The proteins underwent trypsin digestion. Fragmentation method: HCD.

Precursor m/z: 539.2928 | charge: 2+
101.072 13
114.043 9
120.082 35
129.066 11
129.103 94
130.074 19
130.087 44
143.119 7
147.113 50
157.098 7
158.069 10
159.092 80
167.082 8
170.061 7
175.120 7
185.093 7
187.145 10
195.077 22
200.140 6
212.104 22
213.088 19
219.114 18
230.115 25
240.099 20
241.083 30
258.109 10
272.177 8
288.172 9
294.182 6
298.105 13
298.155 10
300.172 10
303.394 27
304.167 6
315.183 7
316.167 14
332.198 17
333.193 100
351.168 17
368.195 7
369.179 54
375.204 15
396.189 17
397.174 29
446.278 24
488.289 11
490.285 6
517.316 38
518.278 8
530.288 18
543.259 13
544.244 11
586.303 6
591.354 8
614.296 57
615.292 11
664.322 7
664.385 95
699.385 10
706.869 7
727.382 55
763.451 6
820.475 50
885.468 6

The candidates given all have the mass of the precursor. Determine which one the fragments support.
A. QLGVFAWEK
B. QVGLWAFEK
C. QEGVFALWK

The answer is C.

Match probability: 99%
Fragment matches: a1 101.072 | imm. F 120.082 | y1-18 129.103 | y1-17 130.087 | y1 147.113 | int GV 157.098 | imm. W 159.092 | int FA 219.114 | a2 230.115 | b2-18 240.099 | b2-17 241.083 | b2 258.109 | int LW-28 272.177 | b3-17 298.105 | int LW 300.172 | int GVF 304.167 | y2-18 315.183 | y2-17 316.167 | int FAL 332.198 | y2 333.193 | int GVFA 375.204 | b4-18 396.189 | b4-17 397.174 | y3 446.278 | y4 517.316 | int FALW 518.278 | precursor-18^2 530.288 | b5-18 543.259 | b5-17 544.244 | b6-18 614.296 | y5 664.385 | b7-18 727.382 | y6 763.451 | y7 820.475